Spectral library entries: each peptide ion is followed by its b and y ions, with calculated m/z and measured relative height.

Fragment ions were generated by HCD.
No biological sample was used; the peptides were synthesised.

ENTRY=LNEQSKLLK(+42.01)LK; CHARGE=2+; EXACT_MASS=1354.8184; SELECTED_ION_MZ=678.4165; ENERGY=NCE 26
peak       m/z        Height     ion
1          147.113    79.0       y1
2          228.134    49.0       b2
3          260.197    46.0       y2
4          357.177    18.0       b3
5          430.302    52.0       y3
6          543.386    38.0       y4
7          548.822    18.0       b9++
8          564.853    58.0       y9++
9          621.874    100.0      y10++
10         656.471    33.0       y5
11         700.362    12.0       b6
12         784.565    9.0        y6
13         813.446    14.0       b7
14         871.598    65.0       y7
15         926.531    39.0       b8
16         999.656    30.0       y8
17         1096.636   60.0       b9
18         1128.699   18.0       y9
//

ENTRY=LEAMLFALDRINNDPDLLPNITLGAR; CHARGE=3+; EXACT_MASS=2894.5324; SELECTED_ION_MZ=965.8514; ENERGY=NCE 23
peak       m/z        Height     ion
1          175.119    2.0        y1
2          243.134    9.0        b2
3          303.178    4.0        y3
4          314.171    15.0       b3
5          416.262    1.0        y4
6          421.248    20.0       y8++
7          445.212    8.0        b4
8          477.790    4.0        y9++
9          517.309    6.0        y5
10         558.296    8.0        b5
11         630.393    2.0        y6
12         640.372    14.0       y12++
13         705.364    5.0        b6
14         744.436    3.0        y7
15         751.395    2.0        b13++
16         776.401    6.0        b7
17         808.909    9.0        b14++
18         811.928    2.0        y15++
19         841.489    100.0      y8
20         889.485    3.0        b8
21         914.949    11.0       b16++
22         946.521    4.0        y17++
23         954.573    15.0       y9
24         971.491    10.0       b17++
25         1004.035   12.0       y18++
26         1028.033   6.0        b18++
27         1060.577   12.0       y19++
28         1067.657   5.0        y10
29         1096.095   20.0       y20++
30         1160.613   5.0        b10
31         1169.629   29.0       y21++
32         1182.684   2.0        y11
33         1226.171   13.0       y22++
34         1273.697   7.0        b11
35         1279.737   18.0       y12
36         1291.692   3.0        y23++
37         1327.210   7.0        y24++
38         1387.740   2.0        b12
39         1394.764   2.0        y13
40         1501.783   3.0        b13
41         1616.810   8.0        b14
//

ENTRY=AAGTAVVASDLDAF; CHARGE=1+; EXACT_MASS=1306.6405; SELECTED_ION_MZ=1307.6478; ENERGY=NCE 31
peak       m/z        Height     ion
1          143.081    5.1        b2
2          301.151    27.5       b4
3          372.188    53.1       b5
4          471.256    100.0      b6
5          570.325    54.1       b7
6          641.362    15.3       b8
7          837.399    8.2        y8
8          843.421    15.3       b10
9          1071.532   7.1        b12
//

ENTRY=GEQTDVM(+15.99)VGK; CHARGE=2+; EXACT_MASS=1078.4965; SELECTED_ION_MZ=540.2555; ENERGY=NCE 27
peak       m/z        Height     ion
1          147.113    5.0        y1
2          187.071    57.0       b2
3          204.134    36.0       y2
4          303.203    22.0       y3
5          315.130    22.0       b3
6          416.178    11.0       b4
7          447.223    40.0       y8++
8          450.238    31.0       y4
9          549.307    27.0       y5
10         630.273    2.0        b6
11         664.333    44.0       y6
12         765.381    100.0      y7
13         777.308    3.0        b7
14         893.440    42.0       y8
//